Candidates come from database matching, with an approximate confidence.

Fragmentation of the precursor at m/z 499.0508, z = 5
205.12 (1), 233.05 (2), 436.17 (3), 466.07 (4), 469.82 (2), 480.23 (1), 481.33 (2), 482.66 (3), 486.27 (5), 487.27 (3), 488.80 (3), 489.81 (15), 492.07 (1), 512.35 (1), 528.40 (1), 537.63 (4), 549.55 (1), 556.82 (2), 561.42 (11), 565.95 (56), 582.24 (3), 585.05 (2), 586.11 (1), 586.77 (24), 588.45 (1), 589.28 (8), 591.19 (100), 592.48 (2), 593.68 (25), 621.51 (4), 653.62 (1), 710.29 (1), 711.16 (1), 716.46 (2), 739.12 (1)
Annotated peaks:
m/z 593.68: b10^2+
m/z 565.95: b14^3+
Ranking:
#1 MTIREPTELDHLMKEEDYLK: 90%
Formula: C108H175N27O36S2
Backbone bonds with an ion: 2 of 19
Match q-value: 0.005
Residues the ladder does not order: M1-D10, H11-K14, E15-K20

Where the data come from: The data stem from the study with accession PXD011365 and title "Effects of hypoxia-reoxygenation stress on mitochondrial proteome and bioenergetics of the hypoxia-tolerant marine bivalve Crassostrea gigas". The biological material was derived from Magallana gigas. The sample: material: gill mitochondria. Protease used: trypsin. Fragmentation mode: CID. Expect fragment mass errors of up to 0.5 m/z.